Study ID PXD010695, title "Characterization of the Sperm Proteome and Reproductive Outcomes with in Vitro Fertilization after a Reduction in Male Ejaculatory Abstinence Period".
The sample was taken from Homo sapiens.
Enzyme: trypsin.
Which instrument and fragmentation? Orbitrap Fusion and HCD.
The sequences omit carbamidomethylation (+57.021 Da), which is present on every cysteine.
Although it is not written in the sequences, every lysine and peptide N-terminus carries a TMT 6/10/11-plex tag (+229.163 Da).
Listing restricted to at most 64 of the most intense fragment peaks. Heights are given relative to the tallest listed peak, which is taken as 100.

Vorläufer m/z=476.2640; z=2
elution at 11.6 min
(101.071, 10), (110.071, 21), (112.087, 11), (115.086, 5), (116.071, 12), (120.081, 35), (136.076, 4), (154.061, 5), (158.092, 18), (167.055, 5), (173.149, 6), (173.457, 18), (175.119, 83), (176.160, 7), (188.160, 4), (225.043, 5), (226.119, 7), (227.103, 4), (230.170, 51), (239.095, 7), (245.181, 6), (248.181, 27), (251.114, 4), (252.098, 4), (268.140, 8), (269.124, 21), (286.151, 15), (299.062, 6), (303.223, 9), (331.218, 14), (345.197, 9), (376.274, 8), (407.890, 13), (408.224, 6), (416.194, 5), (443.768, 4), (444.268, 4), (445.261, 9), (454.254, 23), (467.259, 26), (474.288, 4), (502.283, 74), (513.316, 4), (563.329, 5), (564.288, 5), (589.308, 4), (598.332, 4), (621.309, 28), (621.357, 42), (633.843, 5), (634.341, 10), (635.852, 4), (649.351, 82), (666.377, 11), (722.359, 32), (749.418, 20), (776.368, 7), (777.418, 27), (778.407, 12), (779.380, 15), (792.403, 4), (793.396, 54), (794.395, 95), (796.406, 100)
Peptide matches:
  TGGGFQR | 0.99
PTMs: only the fixed ones
Theoretical neutral mass: 950.5137 Da
Backbone bonds with an ion: 6 of 6
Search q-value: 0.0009
Source protein: Nuclear pore complex protein Nup205 (NUP205, Q92621)
Species: Homo sapiens
Order not shown by the fragments: none
What each peak is:
(101.071, 10) (immonium Q), (110.071, 21) (?), (112.087, 11) (immonium R-NH3), (115.086, 5) (?), (116.071, 12) (?), (120.081, 35) (immonium F), (136.076, 4) (?), (154.061, 5) (?), (158.092, 18) (y1-NH3), (167.055, 5) (?), (173.149, 6) (?), (173.457, 18) (?), (175.119, 83) (y1), (176.160, 7) (?), (188.160, 4) (?), (225.043, 5) (?), (226.119, 7) (?), (227.103, 4) (?), (230.170, 51) (tag ion), (239.095, 7) (?), (245.181, 6) (?), (248.181, 27) (?), (251.114, 4) (?), (252.098, 4) (?), (268.140, 8) (?), (269.124, 21) (?), (286.151, 15) (y2-NH3), (299.062, 6) (?), (303.223, 9) (a1), (331.218, 14) (b1), (345.197, 9) (?), (376.274, 8) (?), (407.890, 13) (?), (408.224, 6) (?), (416.194, 5) (?), (443.768, 4) (?), (444.268, 4) (?), (445.261, 9) (b3), (454.254, 23) (?), (467.259, 26) (parent-H2O^2), (474.288, 4) (a4), (502.283, 74) (b4), (513.316, 4) (?), (563.329, 5) (?), (564.288, 5) (y5), (589.308, 4) (?), (598.332, 4) (?), (621.309, 28) (y6), (621.357, 42) (a5), (633.843, 5) (?), (634.341, 10) (?), (635.852, 4) (?), (649.351, 82) (b5), (666.377, 11) (?), (722.359, 32) (?), (749.418, 20) (?), (776.368, 7) (?), (777.418, 27) (?), (778.407, 12) (?), (779.380, 15) (?), (792.403, 4) (?), (793.396, 54) (?), (794.395, 95) (?), (796.406, 100) (?)